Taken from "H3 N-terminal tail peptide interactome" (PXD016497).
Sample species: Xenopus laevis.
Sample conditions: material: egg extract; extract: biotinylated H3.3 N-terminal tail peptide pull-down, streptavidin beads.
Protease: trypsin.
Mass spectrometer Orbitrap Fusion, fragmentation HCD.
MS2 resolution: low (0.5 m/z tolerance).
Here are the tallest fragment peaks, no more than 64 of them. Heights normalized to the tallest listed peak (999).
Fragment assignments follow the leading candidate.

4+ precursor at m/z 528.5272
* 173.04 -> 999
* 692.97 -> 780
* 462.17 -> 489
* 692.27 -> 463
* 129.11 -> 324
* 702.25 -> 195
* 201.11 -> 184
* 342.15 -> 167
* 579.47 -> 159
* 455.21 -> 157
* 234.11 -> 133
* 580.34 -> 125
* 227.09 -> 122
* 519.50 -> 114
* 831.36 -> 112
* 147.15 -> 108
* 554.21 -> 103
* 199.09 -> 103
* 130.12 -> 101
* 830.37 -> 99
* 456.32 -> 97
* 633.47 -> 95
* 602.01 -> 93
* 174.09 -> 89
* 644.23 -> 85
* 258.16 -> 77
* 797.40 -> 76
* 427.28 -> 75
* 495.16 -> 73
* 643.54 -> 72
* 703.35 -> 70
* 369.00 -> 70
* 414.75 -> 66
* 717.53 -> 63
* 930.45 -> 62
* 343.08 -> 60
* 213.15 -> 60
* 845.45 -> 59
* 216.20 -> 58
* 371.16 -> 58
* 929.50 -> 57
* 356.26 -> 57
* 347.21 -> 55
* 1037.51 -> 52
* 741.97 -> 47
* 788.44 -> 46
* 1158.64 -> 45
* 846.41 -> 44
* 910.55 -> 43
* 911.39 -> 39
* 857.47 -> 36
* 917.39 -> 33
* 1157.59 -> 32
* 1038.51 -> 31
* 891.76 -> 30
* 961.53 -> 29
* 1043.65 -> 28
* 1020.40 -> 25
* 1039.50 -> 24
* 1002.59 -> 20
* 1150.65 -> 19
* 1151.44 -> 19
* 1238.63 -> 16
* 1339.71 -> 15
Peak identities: 147.15 (y1 +K), 234.11 (y2 +S), 347.21 (y3 +I), 717.53 (y6 +IEK), 961.53 (y8 +DE), 371.16 (b3 +KIE), 462.17 (b8 2+), 1037.51 (b9 +D), 519.50 (b9 2+), 1150.65 (b10 +I), 633.47 (b11 2+ +D), 129.11 (y1-H2O), 216.20 (y2-H2O), 930.45 (b16-H2O 2+), 644.23 (y11-H2O 2+ or y11-NH3 2+), 1038.51 (b9 isotope)
Peptide call: KIEHLDADDIDEIEKISK 0.99
Error: +0.1 ppm
Matched intensity: 24%
Measured neutral mass: 2110.080 Da